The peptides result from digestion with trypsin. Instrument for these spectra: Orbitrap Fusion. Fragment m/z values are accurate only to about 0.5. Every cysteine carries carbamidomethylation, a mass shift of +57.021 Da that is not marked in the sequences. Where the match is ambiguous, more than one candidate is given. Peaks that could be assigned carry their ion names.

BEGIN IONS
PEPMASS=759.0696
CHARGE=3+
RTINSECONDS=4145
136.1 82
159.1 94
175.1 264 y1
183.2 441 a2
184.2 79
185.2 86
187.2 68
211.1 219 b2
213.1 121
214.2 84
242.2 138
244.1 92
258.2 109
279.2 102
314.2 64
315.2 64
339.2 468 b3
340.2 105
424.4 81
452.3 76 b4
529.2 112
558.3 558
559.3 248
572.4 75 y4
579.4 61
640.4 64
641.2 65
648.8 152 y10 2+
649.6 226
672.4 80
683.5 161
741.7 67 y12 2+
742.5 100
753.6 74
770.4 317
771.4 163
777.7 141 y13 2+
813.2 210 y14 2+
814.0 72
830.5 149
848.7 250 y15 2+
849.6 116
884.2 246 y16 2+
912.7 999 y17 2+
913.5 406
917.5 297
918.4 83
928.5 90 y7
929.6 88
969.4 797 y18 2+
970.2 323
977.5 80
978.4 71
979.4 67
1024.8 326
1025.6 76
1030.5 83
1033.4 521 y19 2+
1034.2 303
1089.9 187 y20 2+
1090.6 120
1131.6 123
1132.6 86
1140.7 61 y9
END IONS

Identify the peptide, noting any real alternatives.
PLQLGAAAAADRPDVQELFHR
Posterior probability: 99%

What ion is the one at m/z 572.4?
m/z 572.4 is labelled y4, which refers to the last 4 residues (LFHR), charge 1+.

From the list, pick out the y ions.
y1, y4, y7, y9, y10, y12, y13, y14, y15, y16, y17, y18, y19 and y20.

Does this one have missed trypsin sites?
None were missed.

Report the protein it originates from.
Polyprenyl synthetase (MSMEG_4240, A0R029), residues 213 to 233; it is shared, with other genes numbering 1.